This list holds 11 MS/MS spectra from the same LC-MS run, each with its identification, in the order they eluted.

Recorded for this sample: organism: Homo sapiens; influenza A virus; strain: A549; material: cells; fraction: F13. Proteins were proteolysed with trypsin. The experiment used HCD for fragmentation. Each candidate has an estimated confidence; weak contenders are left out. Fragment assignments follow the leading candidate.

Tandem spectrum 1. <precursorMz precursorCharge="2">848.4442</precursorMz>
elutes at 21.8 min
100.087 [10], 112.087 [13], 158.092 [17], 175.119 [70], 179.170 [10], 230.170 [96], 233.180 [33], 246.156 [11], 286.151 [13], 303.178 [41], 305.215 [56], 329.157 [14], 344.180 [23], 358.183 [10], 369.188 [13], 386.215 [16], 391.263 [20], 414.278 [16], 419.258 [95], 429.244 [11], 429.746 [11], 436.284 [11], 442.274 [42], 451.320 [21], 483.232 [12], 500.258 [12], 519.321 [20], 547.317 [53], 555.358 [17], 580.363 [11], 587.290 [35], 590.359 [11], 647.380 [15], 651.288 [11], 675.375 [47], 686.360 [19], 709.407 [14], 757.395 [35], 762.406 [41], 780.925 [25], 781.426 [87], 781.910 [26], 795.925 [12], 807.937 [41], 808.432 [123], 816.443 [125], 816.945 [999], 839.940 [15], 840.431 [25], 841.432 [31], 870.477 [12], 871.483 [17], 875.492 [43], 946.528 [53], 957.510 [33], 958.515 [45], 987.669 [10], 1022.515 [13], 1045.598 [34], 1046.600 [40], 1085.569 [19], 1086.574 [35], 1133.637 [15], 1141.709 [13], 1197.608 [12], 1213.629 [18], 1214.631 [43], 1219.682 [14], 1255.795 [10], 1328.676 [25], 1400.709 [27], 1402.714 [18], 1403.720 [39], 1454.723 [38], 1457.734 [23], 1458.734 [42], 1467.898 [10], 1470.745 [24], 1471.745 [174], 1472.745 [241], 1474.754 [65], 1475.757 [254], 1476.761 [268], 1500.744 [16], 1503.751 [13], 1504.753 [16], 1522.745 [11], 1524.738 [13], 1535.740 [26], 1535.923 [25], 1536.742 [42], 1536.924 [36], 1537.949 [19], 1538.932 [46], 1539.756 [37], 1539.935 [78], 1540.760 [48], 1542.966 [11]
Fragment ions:
| m/z | ion |
|---|---|
| 816.443 | precursor-64^2+ |
| 419.258 | b1 |
| 175.119 | y1 |
| 305.215 | cleaved tag |
| 547.317 | b2 |
| 946.528 | b6 |
| 675.375 | b3 |
| 875.492 | b5 |
| 762.406 | b4 |
| 303.178 | y3 |
| 1046.600 | b7 isotope |
| 757.395 | y8-64 |
| 587.290 | y6-64 |
| 1045.598 | b7 |
| 957.510 | y10-64 |
| 519.321 | a2 |
| 391.263 | a1 |
| 686.360 | y7-64 |
| 1085.569 | y11-64 |
| 1213.629 | y12-64 |
| 158.092 | y1-17 |
| 1504.753 | b12-18 isotope |
| 386.215 | y4-64 |
| 647.380 | a3 |
| 286.151 | y3-17 |
| 1503.751 | b12-18 |
| 112.087 | imm R-17 |
| 870.477 | y9-64 |
| 500.258 | y5-64 |
| 246.156 | y2 |
| 651.288 | y6 |
Sequence: (+304.21)-NQQSLAVSNM(+15.99)GAR
Assignment confidence: very likely, 90%
Matched intensity: 22%
Bonds covered: 10 of 12
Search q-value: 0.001
Stretches of unproven order: S8-M10

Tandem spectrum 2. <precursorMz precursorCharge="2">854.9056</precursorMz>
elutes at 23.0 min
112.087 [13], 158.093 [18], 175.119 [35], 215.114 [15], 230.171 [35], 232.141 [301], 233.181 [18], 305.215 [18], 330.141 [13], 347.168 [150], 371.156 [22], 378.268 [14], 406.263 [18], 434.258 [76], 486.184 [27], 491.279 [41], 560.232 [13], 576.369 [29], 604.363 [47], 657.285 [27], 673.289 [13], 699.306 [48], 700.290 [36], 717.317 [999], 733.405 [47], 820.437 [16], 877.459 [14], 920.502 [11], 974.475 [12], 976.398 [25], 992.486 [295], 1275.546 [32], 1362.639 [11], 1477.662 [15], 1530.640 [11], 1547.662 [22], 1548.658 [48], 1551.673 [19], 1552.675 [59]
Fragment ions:
| m/z | ion |
|---|---|
| 717.317 | y7 |
| 232.141 | y2 |
| 992.486 | b7 |
| 347.168 | y3 |
| 434.258 | b1 |
| 699.306 | y7-18 |
| 733.405 | b4 |
| 604.363 | b3 |
| 491.279 | b2 |
| 700.290 | y7-17 |
| 175.119 | y1 |
| 1275.546 | y13 |
| 576.369 | a3 |
| 486.184 | internal-PGTDD |
| 976.398 | y10 |
| 371.156 | internal-DPGT |
| 305.215 | cleaved tag |
| 406.263 | a1 |
| 158.093 | y1-17 |
| 820.437 | b5 |
| 1477.662 | b12 |
| 215.114 | y2-17 |
| 877.459 | b6 |
| 112.087 | imm R-17 |
| 330.141 | y3-17 |
| 974.475 | b7-18 |
| 1362.639 | b11 |
Sequence: (+304.21)-EGIESGDPGTDDGR
Assignment confidence: near certain, 99%
Matched intensity: 89%
Bonds covered: 10 of 13
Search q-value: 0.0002
Stretches of unproven order: P8-D11

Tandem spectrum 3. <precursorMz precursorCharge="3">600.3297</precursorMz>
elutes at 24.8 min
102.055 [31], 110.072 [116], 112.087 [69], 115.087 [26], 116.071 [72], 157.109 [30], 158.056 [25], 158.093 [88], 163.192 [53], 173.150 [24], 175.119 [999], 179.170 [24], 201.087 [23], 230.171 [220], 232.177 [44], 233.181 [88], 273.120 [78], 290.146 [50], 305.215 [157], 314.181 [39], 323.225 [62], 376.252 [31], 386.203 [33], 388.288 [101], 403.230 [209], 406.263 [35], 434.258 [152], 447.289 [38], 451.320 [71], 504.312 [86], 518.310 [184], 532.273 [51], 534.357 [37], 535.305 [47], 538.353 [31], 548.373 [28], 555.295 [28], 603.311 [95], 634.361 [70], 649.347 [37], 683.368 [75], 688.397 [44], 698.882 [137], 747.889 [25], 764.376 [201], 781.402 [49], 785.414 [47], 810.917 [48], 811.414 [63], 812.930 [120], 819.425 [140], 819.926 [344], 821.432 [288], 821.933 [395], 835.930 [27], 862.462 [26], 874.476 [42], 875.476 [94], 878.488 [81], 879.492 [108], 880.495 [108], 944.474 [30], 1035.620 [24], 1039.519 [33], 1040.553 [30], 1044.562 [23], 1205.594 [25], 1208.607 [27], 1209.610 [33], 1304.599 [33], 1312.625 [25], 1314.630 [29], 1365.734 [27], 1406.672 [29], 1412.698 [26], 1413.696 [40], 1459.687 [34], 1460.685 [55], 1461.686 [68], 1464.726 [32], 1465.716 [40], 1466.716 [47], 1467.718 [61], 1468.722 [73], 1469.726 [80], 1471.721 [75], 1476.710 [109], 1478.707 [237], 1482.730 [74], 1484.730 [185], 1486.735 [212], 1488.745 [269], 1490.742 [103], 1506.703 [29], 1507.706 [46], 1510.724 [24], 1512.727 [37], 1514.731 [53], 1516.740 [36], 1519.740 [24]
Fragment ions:
| m/z | ion |
|---|---|
| 175.119 | y1 |
| 403.230 | y3 |
| 764.376 | b4 |
| 518.310 | y6^2+ |
| 305.215 | cleaved tag |
| 434.258 | b1 |
| 698.882 | b7^2+ |
| 812.930 | b9^2+ |
| 603.311 | y5 |
| 158.093 | y1-17 |
| 273.120 | y2-17 |
| 683.368 | y9^2+ |
| 634.361 | b6^2+ |
| 112.087 | imm R-17 |
| 532.273 | y4 |
| 290.146 | y2 |
| 535.305 | b2 |
| 649.347 | b3 |
| 406.263 | a1 |
| 386.203 | y3-17 |
| 102.055 | imm E |
| 157.109 | y1-18 |
| 1365.734 | y9 |
| 1035.620 | y6 |
Sequence: (+304.21)-ETNDK(+304.21)AELDR
Assignment confidence: near certain, 99%
Matched intensity: 35%
Bonds covered: 9 of 9
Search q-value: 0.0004
Stretches of unproven order: none

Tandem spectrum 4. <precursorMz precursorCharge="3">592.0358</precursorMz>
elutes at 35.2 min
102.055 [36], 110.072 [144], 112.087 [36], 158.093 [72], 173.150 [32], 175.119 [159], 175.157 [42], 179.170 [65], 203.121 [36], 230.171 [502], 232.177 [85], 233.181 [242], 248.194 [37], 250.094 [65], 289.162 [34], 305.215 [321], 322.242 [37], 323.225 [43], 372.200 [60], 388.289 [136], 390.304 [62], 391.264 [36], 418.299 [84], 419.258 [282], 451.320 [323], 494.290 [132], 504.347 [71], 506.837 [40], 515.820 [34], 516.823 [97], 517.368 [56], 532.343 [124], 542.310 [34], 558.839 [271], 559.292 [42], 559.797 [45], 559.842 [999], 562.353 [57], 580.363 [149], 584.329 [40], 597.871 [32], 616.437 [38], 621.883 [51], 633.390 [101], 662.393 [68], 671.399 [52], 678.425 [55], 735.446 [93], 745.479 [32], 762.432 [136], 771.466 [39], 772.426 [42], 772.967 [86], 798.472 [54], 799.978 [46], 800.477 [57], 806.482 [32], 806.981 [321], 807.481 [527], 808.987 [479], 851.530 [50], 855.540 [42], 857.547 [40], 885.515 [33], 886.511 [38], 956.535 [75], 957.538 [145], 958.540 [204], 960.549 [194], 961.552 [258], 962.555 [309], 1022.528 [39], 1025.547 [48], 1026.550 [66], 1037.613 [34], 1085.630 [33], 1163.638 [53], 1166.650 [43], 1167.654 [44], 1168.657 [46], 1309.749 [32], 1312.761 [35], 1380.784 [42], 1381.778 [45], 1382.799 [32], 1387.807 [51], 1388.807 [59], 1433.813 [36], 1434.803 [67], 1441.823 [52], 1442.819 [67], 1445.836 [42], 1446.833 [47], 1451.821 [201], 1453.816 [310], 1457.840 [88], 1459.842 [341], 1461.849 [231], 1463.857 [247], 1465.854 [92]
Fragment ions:
| m/z | ion |
|---|---|
| 451.320 | y1 |
| 305.215 | cleaved tag |
| 419.258 | b1 |
| 580.363 | y2 |
| 762.432 | b4 |
| 532.343 | b2 |
| 633.390 | b3 |
| 504.347 | a2 |
| 662.393 | b6^2+ |
| 562.353 | y2-18 |
| 678.425 | y6^2+ |
| 621.883 | y5^2+ |
| 506.837 | y3^2+ |
| 391.264 | a1 |
| 102.055 | imm E |
| 597.871 | b5^2+ |
Sequence: (+304.21)-NLTEK(+304.21)EK(+304.21)
Assignment confidence: very likely, 90%
Matched intensity: 16%
Bonds covered: 6 of 6
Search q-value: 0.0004
Stretches of unproven order: none

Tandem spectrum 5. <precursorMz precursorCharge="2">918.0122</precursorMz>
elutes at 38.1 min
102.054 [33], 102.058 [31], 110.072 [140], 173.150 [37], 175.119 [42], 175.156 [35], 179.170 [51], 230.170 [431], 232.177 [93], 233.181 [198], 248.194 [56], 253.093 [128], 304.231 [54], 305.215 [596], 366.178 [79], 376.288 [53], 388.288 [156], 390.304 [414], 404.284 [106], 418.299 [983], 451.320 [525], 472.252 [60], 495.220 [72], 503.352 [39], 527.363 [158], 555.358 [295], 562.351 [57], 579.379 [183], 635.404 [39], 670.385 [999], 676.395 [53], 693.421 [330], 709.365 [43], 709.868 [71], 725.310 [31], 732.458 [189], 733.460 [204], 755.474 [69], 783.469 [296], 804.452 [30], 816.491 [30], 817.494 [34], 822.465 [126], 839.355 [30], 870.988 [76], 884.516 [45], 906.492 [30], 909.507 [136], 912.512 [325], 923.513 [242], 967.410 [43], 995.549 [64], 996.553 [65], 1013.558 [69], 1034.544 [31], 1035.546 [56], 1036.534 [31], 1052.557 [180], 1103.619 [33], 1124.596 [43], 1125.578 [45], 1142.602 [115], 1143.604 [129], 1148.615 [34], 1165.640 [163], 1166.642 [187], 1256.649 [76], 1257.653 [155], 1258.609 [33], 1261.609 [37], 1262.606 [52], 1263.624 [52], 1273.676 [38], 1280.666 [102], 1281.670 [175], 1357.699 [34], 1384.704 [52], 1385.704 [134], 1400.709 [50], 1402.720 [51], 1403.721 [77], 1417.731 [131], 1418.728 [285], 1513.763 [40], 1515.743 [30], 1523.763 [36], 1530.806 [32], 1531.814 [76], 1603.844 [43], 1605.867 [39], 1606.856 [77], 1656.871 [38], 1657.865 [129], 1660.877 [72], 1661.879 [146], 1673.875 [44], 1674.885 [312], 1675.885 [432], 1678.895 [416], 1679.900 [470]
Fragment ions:
| m/z | ion |
|---|---|
| 670.385 | b3 |
| 418.299 | b1 |
| 305.215 | cleaved tag |
| 451.320 | y1 |
| 390.304 | a1 |
| 693.421 | y3 |
| 912.512 | b5 |
| 783.469 | b4 |
| 555.358 | b2 |
| 923.513 | y5 |
| 1166.642 | y7 isotope |
| 579.379 | y2 |
| 1052.557 | y6 |
| 1165.640 | y7 |
| 527.363 | a2 |
| 110.072 | imm H |
| 909.507 | precursor-17^2+ |
| 1417.731 | y9 |
| 1143.604 | b7 isotope |
| 253.093 | internal-HD |
| 822.465 | y4 |
| 1142.602 | b7 |
| 1280.666 | y8 |
| 366.178 | internal-HDI |
| 1256.649 | b8 |
| 495.220 | internal-HDIE |
| 709.868 | y9^2+ isotope |
| 1013.558 | b6 |
| 755.474 | a4 |
| 996.553 | b6-18 isotope |
| 995.549 | b6-18 |
| 562.351 | y2-17 |
| 676.395 | y3-17 |
| 1384.704 | b9 |
| 1400.709 | y9-17 |
| 884.516 | a5 |
| 709.365 | y9^2+ |
| 1124.596 | b7-18 |
| 1148.615 | y7-17 |
| 102.054 | imm E |
| 1034.544 | y6-18 |
| 804.452 | y4-18 |
| 906.492 | y5-17 |
Sequence: (+304.21)-LHDIETENQK(+304.21)
Assignment confidence: near certain, 99%
Matched intensity: 58%
Bonds covered: 9 of 9
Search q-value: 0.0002
Stretches of unproven order: none

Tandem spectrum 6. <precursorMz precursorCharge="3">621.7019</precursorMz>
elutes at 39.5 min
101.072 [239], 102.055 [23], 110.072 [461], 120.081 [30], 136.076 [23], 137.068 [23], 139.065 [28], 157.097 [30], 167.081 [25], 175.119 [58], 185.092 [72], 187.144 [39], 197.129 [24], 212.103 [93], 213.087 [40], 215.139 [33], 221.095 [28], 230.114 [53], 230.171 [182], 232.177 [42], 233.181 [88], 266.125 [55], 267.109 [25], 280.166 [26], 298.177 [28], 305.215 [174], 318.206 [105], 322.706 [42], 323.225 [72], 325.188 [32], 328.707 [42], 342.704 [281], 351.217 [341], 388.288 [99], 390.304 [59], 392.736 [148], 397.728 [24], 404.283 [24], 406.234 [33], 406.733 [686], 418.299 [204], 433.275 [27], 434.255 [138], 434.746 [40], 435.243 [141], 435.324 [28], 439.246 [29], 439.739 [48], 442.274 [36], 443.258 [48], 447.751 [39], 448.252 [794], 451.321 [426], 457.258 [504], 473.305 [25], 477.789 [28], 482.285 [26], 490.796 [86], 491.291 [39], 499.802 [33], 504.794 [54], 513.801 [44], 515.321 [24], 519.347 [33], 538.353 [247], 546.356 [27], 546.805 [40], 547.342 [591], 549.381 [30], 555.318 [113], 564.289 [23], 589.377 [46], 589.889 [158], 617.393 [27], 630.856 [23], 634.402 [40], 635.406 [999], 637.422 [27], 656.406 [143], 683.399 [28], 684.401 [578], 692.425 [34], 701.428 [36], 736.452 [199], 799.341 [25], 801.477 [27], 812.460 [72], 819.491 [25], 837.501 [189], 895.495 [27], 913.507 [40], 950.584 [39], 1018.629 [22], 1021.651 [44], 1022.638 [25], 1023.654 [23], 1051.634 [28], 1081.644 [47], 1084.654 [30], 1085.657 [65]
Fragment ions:
| m/z | ion |
|---|---|
| 635.406 | y3 |
| 448.252 | b5-18^2+ |
| 406.733 | b4^2+ |
| 547.342 | b2 |
| 684.401 | b3 |
| 457.258 | b5^2+ |
| 110.072 | imm H |
| 451.321 | y1 |
| 342.704 | b3^2+ |
| 538.353 | y2 |
| 101.072 | imm Q |
| 418.299 | b1 |
| 736.452 | y4 |
| 837.501 | y5 |
| 305.215 | cleaved tag |
| 656.406 | a3 |
| 555.318 | b7-18^2+ |
| 318.206 | y3^2+ |
| 212.103 | internal-QT-18 |
| 185.092 | internal-PS |
| 812.460 | b4 |
| 390.304 | a1 |
| 266.125 | internal-HQ |
| 504.794 | b6-18^2+ |
| 230.114 | internal-QT |
| 513.801 | b6^2+ |
| 913.507 | b5 |
| 187.144 | internal-TI-28 |
| 950.584 | y6 |
| 215.139 | internal-TI |
| 519.347 | a2 |
| 157.097 | internal-PS-28 |
| 1051.634 | y7 |
| 895.495 | b5-18 |
| 617.393 | y3-18 |
| 819.491 | y5-18 |
| 167.081 | internal-PS-18 |
| 267.109 | internal-EH |
| 397.728 | b4-18^2+ |
| 197.129 | internal-TI-18 |
| 102.055 | imm E |
Sequence: (+304.21)-IEHQTITTPSK(+304.21)
Assignment confidence: near certain, 99%
Matched intensity: 72%
Bonds covered: 10 of 10
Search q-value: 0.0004
Stretches of unproven order: none

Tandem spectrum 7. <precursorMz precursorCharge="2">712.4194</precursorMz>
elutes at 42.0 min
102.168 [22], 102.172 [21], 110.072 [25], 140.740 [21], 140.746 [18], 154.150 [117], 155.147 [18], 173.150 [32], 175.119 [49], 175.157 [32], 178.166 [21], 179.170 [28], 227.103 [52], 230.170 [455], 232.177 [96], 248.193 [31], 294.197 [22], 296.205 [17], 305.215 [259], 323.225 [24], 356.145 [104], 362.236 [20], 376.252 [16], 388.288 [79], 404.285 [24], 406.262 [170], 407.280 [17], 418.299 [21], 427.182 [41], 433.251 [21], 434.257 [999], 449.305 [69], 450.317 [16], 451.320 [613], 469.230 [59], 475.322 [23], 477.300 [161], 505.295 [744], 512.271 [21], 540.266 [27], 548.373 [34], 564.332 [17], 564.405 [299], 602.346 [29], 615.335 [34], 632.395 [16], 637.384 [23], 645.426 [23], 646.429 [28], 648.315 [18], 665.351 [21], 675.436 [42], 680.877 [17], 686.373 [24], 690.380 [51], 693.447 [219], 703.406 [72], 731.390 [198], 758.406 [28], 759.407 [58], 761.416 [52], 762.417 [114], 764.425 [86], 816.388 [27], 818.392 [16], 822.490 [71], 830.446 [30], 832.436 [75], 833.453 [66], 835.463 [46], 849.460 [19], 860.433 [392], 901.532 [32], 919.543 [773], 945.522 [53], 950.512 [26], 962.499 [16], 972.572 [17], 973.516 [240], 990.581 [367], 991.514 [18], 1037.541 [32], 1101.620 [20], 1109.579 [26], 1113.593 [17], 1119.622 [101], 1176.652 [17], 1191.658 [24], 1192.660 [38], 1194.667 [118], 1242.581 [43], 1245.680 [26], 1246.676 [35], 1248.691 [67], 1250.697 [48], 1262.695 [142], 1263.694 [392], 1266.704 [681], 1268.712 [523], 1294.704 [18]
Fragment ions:
| m/z | ion |
|---|---|
| 434.257 | b1 |
| 919.543 | y5 |
| 505.295 | b2 |
| 451.320 | y1 |
| 860.433 | b5 |
| 990.581 | y6 |
| 564.405 | y2 |
| 305.215 | cleaved tag |
| 973.516 | b6 |
| 693.447 | y3 |
| 731.390 | b4 |
| 406.262 | a1 |
| 477.300 | a2 |
| 356.145 | internal-PEE |
| 832.436 | a5 |
| 822.490 | y4 |
| 469.230 | internal-PEEL |
| 945.522 | a6 |
| 227.103 | internal-PE |
| 675.436 | y3-18 |
| 427.182 | internal-APEE |
| 901.532 | y5-18 |
| 602.346 | b3 |
| 972.572 | y6-18 |
Sequence: (+304.21)-EAPEELK(+304.21)
Assignment confidence: near certain, 99%
Matched intensity: 56%
Bonds covered: 6 of 6
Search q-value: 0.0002
Stretches of unproven order: none

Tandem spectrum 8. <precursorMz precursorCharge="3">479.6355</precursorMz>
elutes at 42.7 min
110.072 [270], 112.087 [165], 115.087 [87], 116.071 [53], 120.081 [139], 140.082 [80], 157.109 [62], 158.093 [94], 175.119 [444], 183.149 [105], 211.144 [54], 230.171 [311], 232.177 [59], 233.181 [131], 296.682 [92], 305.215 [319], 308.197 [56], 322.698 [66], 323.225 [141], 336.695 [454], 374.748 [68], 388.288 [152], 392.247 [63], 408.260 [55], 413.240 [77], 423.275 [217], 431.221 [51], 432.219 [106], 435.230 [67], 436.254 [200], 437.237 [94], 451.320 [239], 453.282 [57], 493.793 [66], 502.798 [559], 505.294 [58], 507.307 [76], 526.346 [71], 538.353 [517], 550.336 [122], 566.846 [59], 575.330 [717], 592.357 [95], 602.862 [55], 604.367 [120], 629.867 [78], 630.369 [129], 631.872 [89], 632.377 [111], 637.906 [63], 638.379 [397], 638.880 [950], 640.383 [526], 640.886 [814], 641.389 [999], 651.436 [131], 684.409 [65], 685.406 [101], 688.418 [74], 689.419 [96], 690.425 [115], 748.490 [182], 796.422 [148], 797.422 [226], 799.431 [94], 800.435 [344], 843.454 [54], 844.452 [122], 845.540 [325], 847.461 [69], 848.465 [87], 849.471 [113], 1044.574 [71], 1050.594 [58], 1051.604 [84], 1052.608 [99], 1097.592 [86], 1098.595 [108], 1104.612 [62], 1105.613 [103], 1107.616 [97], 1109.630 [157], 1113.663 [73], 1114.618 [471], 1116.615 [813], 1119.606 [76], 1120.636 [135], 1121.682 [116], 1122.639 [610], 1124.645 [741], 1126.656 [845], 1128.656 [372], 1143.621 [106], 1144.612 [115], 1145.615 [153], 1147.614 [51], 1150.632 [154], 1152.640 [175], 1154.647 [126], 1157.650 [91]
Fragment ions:
| m/z | ion |
|---|---|
| 575.330 | b2-17 |
| 336.695 | b3-17^2+ |
| 845.540 | y5 |
| 305.215 | cleaved tag |
| 451.320 | y1 |
| 423.275 | y5^2+ |
| 436.254 | b1 |
| 748.490 | y4 |
| 112.087 | imm R-17 |
| 651.436 | y3 |
| 592.357 | b2 |
| 296.682 | b2^2+ |
| 374.748 | y4^2+ |
| 493.793 | b6^2+ |
| 408.260 | a1 |
Sequence: (+304.21)-MRPPVTK(+304.21)
Assignment confidence: very likely, 90%
Matched intensity: 17%
Bonds covered: 5 of 6
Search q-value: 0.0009
Stretches of unproven order: V5-T6

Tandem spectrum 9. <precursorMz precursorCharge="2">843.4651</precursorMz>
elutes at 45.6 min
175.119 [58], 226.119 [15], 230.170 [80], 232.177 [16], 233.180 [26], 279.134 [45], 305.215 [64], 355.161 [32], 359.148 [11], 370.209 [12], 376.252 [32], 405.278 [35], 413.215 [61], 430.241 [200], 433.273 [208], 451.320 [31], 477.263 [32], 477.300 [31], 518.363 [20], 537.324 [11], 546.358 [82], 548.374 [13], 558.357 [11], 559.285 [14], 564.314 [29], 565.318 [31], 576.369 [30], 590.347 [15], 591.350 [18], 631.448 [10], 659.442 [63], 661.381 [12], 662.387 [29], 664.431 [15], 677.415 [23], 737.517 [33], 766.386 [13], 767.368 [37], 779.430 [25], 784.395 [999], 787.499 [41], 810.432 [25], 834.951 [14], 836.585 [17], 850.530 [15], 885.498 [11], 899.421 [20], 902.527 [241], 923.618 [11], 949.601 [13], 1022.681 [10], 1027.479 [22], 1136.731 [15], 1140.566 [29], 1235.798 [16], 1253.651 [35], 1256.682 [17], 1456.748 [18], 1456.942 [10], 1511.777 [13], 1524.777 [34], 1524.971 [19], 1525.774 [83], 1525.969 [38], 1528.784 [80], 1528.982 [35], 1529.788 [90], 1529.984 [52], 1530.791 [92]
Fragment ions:
| m/z | ion |
|---|---|
| 784.395 | y7 |
| 902.527 | b5 |
| 433.273 | b1 |
| 430.241 | y4 |
| 546.358 | b2 |
| 305.215 | cleaved tag |
| 659.442 | b3 |
| 413.215 | y4-17 |
| 175.119 | y1 |
| 787.499 | b4 |
| 767.368 | y7-17 |
| 1253.651 | y11 |
| 405.278 | a1 |
| 355.161 | internal-PQE |
| 1140.566 | y10 |
| 1027.479 | y9 |
| 518.363 | a2 |
| 899.421 | y8 |
| 1256.682 | b8 |
| 226.119 | internal-PQ |
| 834.951 | precursor-17^2+ |
| 559.285 | y5 |
| 766.386 | y7-18 |
| 885.498 | b5-17 |
| 631.448 | a3 |
Sequence: (+304.21)-QLLQDPQEPSAR
Assignment confidence: near certain, 99%
Matched intensity: 64%
Bonds covered: 8 of 11
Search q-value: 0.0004
Stretches of unproven order: P6-Q7, P9-A11
Another precursor seems to contribute: (+304.21)-K(+304.21)VSVNVK(+304.21) [z=2] - y1 451.320, y3 664.431, b2 836.585, y5 850.530, b3 923.618, y6 949.601, b4 1022.681, b5 1136.731, b6 1235.798

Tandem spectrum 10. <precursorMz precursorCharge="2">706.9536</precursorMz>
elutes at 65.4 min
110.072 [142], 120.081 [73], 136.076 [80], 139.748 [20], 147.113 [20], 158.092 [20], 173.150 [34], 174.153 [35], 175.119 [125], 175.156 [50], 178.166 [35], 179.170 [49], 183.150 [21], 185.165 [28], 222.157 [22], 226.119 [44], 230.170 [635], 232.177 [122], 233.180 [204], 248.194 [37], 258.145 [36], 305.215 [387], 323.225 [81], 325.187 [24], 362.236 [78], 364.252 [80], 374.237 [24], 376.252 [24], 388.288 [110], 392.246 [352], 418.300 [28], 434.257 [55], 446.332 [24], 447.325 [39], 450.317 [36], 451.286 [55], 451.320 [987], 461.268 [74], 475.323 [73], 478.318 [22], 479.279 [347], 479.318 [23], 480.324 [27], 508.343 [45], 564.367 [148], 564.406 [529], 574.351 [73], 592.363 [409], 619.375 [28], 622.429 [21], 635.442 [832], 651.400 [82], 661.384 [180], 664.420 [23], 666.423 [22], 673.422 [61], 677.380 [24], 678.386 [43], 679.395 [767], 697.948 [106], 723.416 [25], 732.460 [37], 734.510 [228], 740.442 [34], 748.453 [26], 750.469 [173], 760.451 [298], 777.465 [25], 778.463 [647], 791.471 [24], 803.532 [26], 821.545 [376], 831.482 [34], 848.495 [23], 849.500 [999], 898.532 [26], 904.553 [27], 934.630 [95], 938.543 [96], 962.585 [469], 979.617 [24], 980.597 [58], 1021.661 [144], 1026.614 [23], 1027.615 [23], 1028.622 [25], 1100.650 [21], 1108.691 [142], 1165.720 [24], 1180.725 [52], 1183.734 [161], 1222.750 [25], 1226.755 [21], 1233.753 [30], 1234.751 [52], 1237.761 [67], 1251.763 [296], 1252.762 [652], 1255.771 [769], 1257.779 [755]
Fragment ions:
| m/z | ion |
|---|---|
| 849.500 | b6 |
| 451.320 | y1 |
| 635.442 | y3 |
| 679.395 | b4 |
| 778.463 | b5 |
| 564.406 | y2 |
| 962.585 | b7 |
| 592.363 | b3 |
| 305.215 | cleaved tag |
| 821.545 | y5 |
| 392.246 | b1 |
| 479.279 | b2 |
| 760.451 | b5-18 |
| 734.510 | y4 |
| 661.384 | b4-18 |
| 750.469 | a5 |
| 564.367 | a3 |
| 1021.661 | y7 |
| 697.948 | precursor-18^2+ |
| 934.630 | y6 |
| 651.400 | a4 |
| 364.252 | a1 |
| 461.268 | b2-18 |
| 574.351 | b3-18 |
| 451.286 | a2 |
| 258.145 | internal-SVA |
| 831.482 | b6-18 |
| 803.532 | y5-18 |
Sequence: (+304.21)-SSLSVALK(+304.21)
Assignment confidence: near certain, 99%
Matched intensity: 59%
Bonds covered: 7 of 7
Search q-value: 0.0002
Stretches of unproven order: none

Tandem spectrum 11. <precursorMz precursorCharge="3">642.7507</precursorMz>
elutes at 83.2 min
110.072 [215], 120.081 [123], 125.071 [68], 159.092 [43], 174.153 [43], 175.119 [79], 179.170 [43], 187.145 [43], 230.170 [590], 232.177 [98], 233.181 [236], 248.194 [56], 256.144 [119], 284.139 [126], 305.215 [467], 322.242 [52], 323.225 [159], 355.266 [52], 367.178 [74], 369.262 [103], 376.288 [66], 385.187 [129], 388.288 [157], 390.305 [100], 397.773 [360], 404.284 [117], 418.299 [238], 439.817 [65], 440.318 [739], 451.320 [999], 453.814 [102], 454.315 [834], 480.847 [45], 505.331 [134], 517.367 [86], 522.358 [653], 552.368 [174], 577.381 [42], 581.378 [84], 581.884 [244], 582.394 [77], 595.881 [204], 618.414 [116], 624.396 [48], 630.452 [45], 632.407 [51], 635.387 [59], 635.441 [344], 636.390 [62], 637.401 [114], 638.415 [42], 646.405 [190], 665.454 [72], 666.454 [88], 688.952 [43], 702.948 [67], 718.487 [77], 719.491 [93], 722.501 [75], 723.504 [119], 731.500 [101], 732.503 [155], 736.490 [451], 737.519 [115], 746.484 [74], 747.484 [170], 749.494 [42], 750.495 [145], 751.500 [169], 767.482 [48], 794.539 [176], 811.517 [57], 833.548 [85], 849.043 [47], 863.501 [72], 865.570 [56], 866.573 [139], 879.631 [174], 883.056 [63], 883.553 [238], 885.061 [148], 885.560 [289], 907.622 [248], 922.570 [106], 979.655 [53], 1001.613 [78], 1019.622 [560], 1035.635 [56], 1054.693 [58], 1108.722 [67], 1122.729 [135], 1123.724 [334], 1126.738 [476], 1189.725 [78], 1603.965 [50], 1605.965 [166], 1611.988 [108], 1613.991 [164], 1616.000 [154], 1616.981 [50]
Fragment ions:
| m/z | ion |
|---|---|
| 451.320 | y1 |
| 454.315 | b3^2+ |
| 522.358 | y2 |
| 1019.622 | y6 |
| 305.215 | cleaved tag |
| 736.490 | y4 |
| 397.773 | b2^2+ |
| 635.441 | y3 |
| 907.622 | b3 |
| 595.881 | b5^2+ |
| 646.405 | b6^2+ |
| 794.539 | b2 |
| 879.631 | a3 |
| 505.331 | y2-17 |
| 385.187 | internal-PWT |
| 618.414 | y3-17 |
| 737.519 | b1 |
| 637.401 | b6-18^2+ |
| 922.570 | y5 |
| 369.262 | b1^2+ |
| 1189.725 | y8 |
| 1001.613 | y6-18 |
| 367.178 | internal-PWT-18 |
| 702.948 | b7^2+ |
| 159.092 | imm W |
Sequence: (+304.21)-K(+304.21)GLPWTLAK(+304.21)
Assignment confidence: near certain, 99%
Matched intensity: 42%
Bonds covered: 8 of 8
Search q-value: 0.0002
Stretches of unproven order: none